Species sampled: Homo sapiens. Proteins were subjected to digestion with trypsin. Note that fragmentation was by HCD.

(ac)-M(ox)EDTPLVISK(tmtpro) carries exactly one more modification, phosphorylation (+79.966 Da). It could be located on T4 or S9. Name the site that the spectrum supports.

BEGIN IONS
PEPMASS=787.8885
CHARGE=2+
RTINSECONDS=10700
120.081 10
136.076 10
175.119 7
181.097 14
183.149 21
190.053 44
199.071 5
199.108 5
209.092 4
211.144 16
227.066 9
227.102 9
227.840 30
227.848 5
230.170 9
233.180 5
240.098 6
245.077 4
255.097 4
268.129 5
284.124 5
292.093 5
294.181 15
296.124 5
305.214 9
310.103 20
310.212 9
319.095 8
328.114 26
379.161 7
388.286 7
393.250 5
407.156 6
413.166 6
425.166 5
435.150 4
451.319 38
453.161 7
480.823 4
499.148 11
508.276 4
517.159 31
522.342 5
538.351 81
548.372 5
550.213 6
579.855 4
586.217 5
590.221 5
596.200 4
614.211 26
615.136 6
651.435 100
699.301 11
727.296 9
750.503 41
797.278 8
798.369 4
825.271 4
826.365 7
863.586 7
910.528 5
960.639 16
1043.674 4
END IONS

The residue carrying it is T4: (ac)-M(ox)EDT(ph)PLVISK(tmtpro). The fragment evidence, y2 at 538.351, y3 at 651.435 and y4 at 750.503, agrees with T4 but not with S9.

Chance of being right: 99%
Peak identities:
m/z 183.15: PL-CO internal
m/z 190.05: b1
m/z 211.14: PL internal
m/z 227.07: ED-H2O internal
m/z 245.08: ED internal
m/z 255.10: b2-CH4SO
m/z 305.21: cleaved tag
m/z 310.21: PLV internal
m/z 319.10: b2
m/z 451.32: y1
m/z 480.82: y6++
m/z 517.16: b4-H3PO4
m/z 522.34: y7-H3PO4++
m/z 538.35: y2
m/z 579.86: y8-H3PO4++
m/z 614.21: b5-H3PO4
m/z 615.14: b4
m/z 651.44: y3
m/z 727.30: b6-H3PO4
m/z 750.50: y4
m/z 797.28: a6
m/z 825.27: b6
m/z 826.37: b7-H3PO4
m/z 863.59: y5
m/z 960.64: y6
m/z 1043.67: y7-H3PO4